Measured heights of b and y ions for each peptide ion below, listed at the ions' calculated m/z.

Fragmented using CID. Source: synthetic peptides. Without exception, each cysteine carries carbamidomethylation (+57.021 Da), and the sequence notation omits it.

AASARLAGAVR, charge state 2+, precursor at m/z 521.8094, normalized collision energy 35
175.119 56 y1
230.114 7 b3
274.187 5 y2
301.151 2 b4
345.224 5 y3
349.701 4 b8^2
371.738 11 y7^2
385.219 14 b9^2
402.246 39 y4
407.256 18 y8^2
434.754 5 b10^2
450.772 14 y9^2
457.252 39 b5
473.283 56 y5
486.291 7 y10^2
570.336 7 b6
586.367 75 y6
641.373 19 b7
698.394 16 b8
742.468 4 y7
769.432 68 b9
868.500 100 b10

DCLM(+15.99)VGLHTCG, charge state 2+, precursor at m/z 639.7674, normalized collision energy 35
236.070 8 y2
276.065 30 b2
322.645 1 y6^2
337.118 15 y3
372.179 2 y7^2
389.149 22 b3
445.697 5 y8^2
471.712 4 b8^2
474.177 91 y4
502.239 25 y9^2
522.236 9 b9^2
536.184 78 b4
582.254 21 y10^2
587.261 30 y5
602.251 86 b10^2
644.282 97 y6
692.274 16 b6
743.350 100 y7
805.358 69 b7
890.386 76 y8
942.417 30 b8
1003.470 59 y9
1043.465 25 b9

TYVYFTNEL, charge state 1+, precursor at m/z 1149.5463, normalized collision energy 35
364.187 1 b3
375.187 2 y3
476.235 4 y4
527.250 4 b4
623.304 20 y5
674.318 17 b5
775.366 11 b6
786.367 29 y6
885.435 12 y7
889.409 11 b7
1018.452 100 b8

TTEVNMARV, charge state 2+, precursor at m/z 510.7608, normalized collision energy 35
203.103 34 b2
274.187 23 y2
295.658 4 y5^2
332.145 21 b3
345.224 38 y3
409.713 13 y7^2
431.214 28 b4
452.221 79 b8^2
460.237 15 y8^2
476.265 23 y4
545.257 6 b5
590.308 91 y5
676.297 9 b6
689.376 58 y6
747.334 6 b7
818.419 100 y7
903.435 4 b8
919.467 2 y8

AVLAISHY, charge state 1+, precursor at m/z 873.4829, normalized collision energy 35
284.197 11 b3
319.140 44 y2
355.234 21 b4
406.172 75 y3
468.318 11 b5
519.256 27 y4
555.350 16 b6
590.293 28 y5
692.409 100 b7
703.377 36 y6
802.446 3 y7

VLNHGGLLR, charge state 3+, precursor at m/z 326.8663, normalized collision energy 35
175.119 2 y1
213.160 10 b2
232.634 2 b4^2
288.203 4 y2
383.720 85 y7^2
401.287 1 y3
402.740 3 b8^2
440.262 100 y8^2
458.309 2 y4
515.330 9 y5

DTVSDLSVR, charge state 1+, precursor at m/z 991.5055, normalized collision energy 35
361.219 2 y3
474.303 57 y4
518.209 1 b5
589.330 2 y5
631.293 2 b6
676.362 2 y6
718.325 2 b7
775.431 3 y7
876.479 100 y8

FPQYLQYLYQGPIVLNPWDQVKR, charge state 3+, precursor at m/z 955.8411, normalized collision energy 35
373.187 3 b3
464.754 9 y7^2
521.775 4 y8^2
530.341 18 y4
536.250 6 b4
578.317 4 y9^2
627.851 10 y10^2
645.368 6 y5
649.334 10 b5
732.920 16 y12^2
761.430 38 y13^2
777.393 14 b6
825.460 7 y14^2
831.447 6 y6
906.991 100 y15^2
928.500 55 y7
940.456 12 b7
963.533 5 y16^2
1042.543 35 y8
1045.065 64 y17^2
1053.540 20 b8
1109.094 47 y18^2
1155.627 27 y9
1165.636 44 y19^2
1216.604 12 b9
1247.168 43 y20^2
1254.695 11 y10
1311.197 30 y21^2
1344.662 25 b10
1346.202 6 b22^2
1359.724 1 y22^2
1367.779 2 y11
1401.684 15 b11
1464.832 5 y12
1521.854 6 y13
1611.821 4 b13
1710.889 3 b14
1823.973 2 b15
1938.016 2 b16